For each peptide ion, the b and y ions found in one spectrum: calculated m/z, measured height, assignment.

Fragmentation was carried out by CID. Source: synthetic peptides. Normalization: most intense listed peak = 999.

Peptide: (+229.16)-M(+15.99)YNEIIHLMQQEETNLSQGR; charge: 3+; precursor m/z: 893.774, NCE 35
360.199 77 y_3
377.206 128 b_1
447.231 230 y_4
517.249 26 y_9^2
540.269 26 b_2
560.315 179 y_5
573.794 999 b_7^2
581.278 26 y_10^2
630.336 666 b_8^2
645.308 26 y_11^2
654.312 51 b_3
674.358 205 y_6
695.857 179 b_9^2
710.828 51 y_12^2
759.886 205 b_10^2
767.370 77 y_13^2
775.406 410 y_7
783.354 333 b_4
823.915 205 b_11^2
835.899 487 y_14^2
896.439 154 b_5
904.448 256 y_8
948.983 77 y_16^2
952.958 102 b_13^2
1003.482 102 b_14^2
1009.523 640 b_6
1013.505 77 y_17^2
1033.491 384 y_9
1060.503 256 b_15^2
1070.526 51 y_18^2
1117.045 128 b_16^2
1146.582 179 b_7
1152.058 77 y_19^2
1160.561 77 b_17^2
1161.549 384 y_10
1224.590 128 b_18^2
1253.101 26 b_19^2
1259.666 102 b_8
1289.608 282 y_11
1390.706 26 b_9
1420.649 384 y_12
1518.765 77 b_10
1533.733 128 y_13
1670.792 26 y_14

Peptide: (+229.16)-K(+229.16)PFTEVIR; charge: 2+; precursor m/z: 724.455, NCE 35
288.203 10 y_2
387.271 180 y_3
466.802 30 b_4^2
516.314 20 y_4
531.323 569 b_5^2
580.858 569 b_6^2
587.428 709 b_1
617.362 40 y_5
637.400 460 b_7^2
684.481 639 b_2
764.430 30 y_6
831.549 30 b_3
861.483 999 y_7
932.597 40 b_4
1061.640 220 b_5
1160.708 150 b_6
1273.792 250 b_7

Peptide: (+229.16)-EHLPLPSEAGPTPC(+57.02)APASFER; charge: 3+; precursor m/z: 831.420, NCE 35
304.162 10 y_2
305.182 20 b_3^2
353.680 50 y_6^2
359.213 30 b_1
410.250 160 b_5^2
451.230 50 y_3
458.776 30 b_6^2
469.213 20 y_8^2
496.272 130 b_2
502.292 50 b_7^2
517.740 939 y_9^2
538.262 70 y_4
566.814 360 b_8^2
568.264 80 y_10^2
602.332 430 b_9^2
609.356 450 b_3
616.790 490 y_11^2
630.843 969 b_10^2
645.301 390 y_12^2
679.369 90 b_11^2
680.819 90 y_13^2
706.409 579 b_4
729.893 999 b_12^2
745.341 20 y_14^2
777.389 270 y_7
778.420 130 b_13^2
788.857 30 y_15^2
819.493 759 b_5
837.383 30 y_16^2
858.435 170 b_14^2
893.925 410 y_17^2
916.545 10 b_6
937.420 110 y_8
942.451 200 y_18^2
977.998 80 b_17^2
998.993 50 y_19^2
1003.577 30 b_7
1021.514 80 b_18^2
1034.472 989 y_9
1067.523 20 y_20^2
1095.049 40 b_19^2
1132.620 110 b_8
1135.520 60 y_10
1159.570 100 b_20^2
1203.657 340 b_9
1232.573 450 y_11
1260.679 440 b_10
1289.594 330 y_12
1360.631 80 y_13
1458.779 60 b_12
1489.674 20 y_14
1673.759 10 y_16

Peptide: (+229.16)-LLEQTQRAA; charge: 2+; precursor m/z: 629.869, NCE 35
317.193 40 y_3
343.254 460 b_1
445.252 80 y_4
456.338 360 b_2
546.299 120 y_5
549.827 619 b_7^2
585.381 999 b_3
674.358 509 y_6
713.440 410 b_4
803.401 340 y_7
814.487 260 b_5
916.485 639 y_8
942.546 190 b_6

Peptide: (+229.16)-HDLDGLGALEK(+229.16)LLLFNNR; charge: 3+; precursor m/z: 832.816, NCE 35
367.229 49 b_1
384.198 33 b_5^2
403.205 33 y_3
469.251 65 b_7^2
482.256 279 b_2
504.769 16 b_8^2
550.273 98 y_4
595.340 49 b_3
623.895 197 y_8^2
663.357 131 y_5
688.417 33 y_9^2
710.367 491 b_4
744.959 49 y_10^2
767.389 33 b_5
776.441 115 y_6
780.477 98 y_11^2
804.461 213 b_11^2
808.988 115 y_12^2
861.004 197 b_12^2
865.530 33 y_13^2
880.473 49 b_6
889.525 65 y_7
894.041 999 y_14^2
917.546 279 b_13^2
937.494 33 b_7
951.554 98 y_15^2
974.088 229 b_14^2
1008.531 459 b_8
1047.622 65 b_15^2
1065.610 213 y_17^2
1104.643 65 b_16^2
1121.615 33 b_9
1161.665 98 b_17^2
1246.783 16 y_8
1250.658 49 b_10
1375.826 16 y_9

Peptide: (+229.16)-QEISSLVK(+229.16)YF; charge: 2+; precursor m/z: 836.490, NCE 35
358.229 170 b_1
487.271 490 b_2
600.355 290 b_3
657.879 30 y_9^2
672.419 709 b_8^2
686.407 310 y_3
687.387 270 b_4
753.950 999 b_9^2
774.419 110 b_5
785.476 200 y_4
887.504 190 b_6
898.560 100 y_5
985.592 170 y_6
986.572 360 b_7
1072.624 410 y_7
1185.708 270 y_8
1314.751 170 y_9

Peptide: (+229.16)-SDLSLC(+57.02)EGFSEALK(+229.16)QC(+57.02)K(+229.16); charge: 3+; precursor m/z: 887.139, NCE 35
268.657 34 y_2^2
317.202 69 b_1
376.276 827 y_1
432.229 448 b_2
511.315 103 y_4^2
536.306 207 y_2
545.313 276 b_3
567.857 138 y_5^2
603.376 310 y_6^2
632.345 172 b_4
664.365 310 y_3
667.897 138 y_7^2
711.413 448 y_8^2
745.429 723 b_5
784.947 310 y_9^2
813.458 964 y_10^2
905.460 344 b_6
957.995 482 y_12^2
998.527 379 b_14^2
1014.537 586 y_13^2
1021.623 517 y_4
1034.503 310 b_7
1058.053 344 y_14^2
1062.556 344 b_15^2
1091.524 413 b_8
1114.595 999 y_15^2
1134.707 310 y_5
1142.571 379 b_16^2
1172.108 517 y_16^2
1205.744 620 y_6
1238.592 138 b_9
1325.625 69 b_10
1334.787 69 y_7
1421.819 34 y_8
1454.667 138 b_11
1525.704 103 b_12
1638.788 69 b_13

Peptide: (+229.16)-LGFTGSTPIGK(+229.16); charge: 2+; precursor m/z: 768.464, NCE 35
343.254 190 b_1
372.744 10 y_5^2
376.276 140 y_1
400.276 200 b_2
416.260 20 y_6^2
433.297 400 y_2
546.381 60 y_3
547.344 340 b_3
643.434 999 y_4
648.392 260 b_4
705.413 160 b_5
744.482 230 y_5
792.445 230 b_6
831.514 160 y_6
888.535 390 y_7
893.493 519 b_7
989.583 410 y_8
990.546 130 b_8
1103.630 230 b_9
1136.651 120 y_9
1160.651 90 b_10
1193.673 460 y_10

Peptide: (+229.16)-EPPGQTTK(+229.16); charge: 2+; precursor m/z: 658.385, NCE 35
359.213 370 b_1
376.276 60 y_1
430.756 80 y_6^2
456.266 50 b_2
477.323 50 y_2
479.282 999 y_7^2
553.318 10 b_3
578.371 50 y_3
610.340 40 b_4
706.430 20 y_4
738.398 20 b_5
763.451 60 y_5
839.446 10 b_6
860.504 70 y_6
940.494 30 b_7
957.557 569 y_7